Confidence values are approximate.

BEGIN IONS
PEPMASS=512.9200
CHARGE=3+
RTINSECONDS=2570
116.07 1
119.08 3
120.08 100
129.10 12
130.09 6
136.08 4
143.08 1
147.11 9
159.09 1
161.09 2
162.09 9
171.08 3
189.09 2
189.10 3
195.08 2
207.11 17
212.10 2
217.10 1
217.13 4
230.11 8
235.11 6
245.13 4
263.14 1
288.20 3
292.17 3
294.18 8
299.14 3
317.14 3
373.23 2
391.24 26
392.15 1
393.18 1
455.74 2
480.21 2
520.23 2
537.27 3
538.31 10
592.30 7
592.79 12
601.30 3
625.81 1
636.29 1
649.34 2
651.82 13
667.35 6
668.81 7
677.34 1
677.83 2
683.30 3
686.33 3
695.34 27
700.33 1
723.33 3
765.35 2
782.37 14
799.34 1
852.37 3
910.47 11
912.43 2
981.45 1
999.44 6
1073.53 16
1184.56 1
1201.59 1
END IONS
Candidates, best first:
1. FSTQYKDEFPFK (prob. 0.99)
Precursor error: +5.5 ppm
From protein: Stabilizer of axonemal microtubules 5 (SAXO5, Q8NA69)
Species: Homo sapiens
Precursor neutral mass: 1535.738 Da
Stretches of unproven order: none
What each peak is:
y1	147.11
y2	294.18
y3	391.24
y4	538.31
y5	667.35
y6	782.37
y7	910.47
y7^2	455.74
y8	1073.53
y8^2	537.27
y9	1201.59
y9^2	601.30
y10^2	651.82
y11^2	695.34
b2	235.11
b8	999.44
y1-18	129.10
y1-17	130.09
y3-18	373.23
y5-18	649.34
y6-17	765.35
y9-17	1184.56
y9-18^2	592.30
y9-17^2	592.79
y11-18^2	686.33
b2-18	217.10
a2	207.11
int(ST-28)	161.09
int(ST-18)	171.08
int(ST)	189.09
int(TQ-18)	212.10
int(FP-28)	217.13
int(TQ)	230.11
int(FP)	245.13
int(YK)	292.17
int(STQ-18)	299.14
int(STQ)	317.14
int(TQY)	393.18
int(STQY)	480.21
imm. F	120.08
imm. Y	136.08

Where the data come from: The biological material was derived from Homo sapiens. Method used for fragmentation: HCD.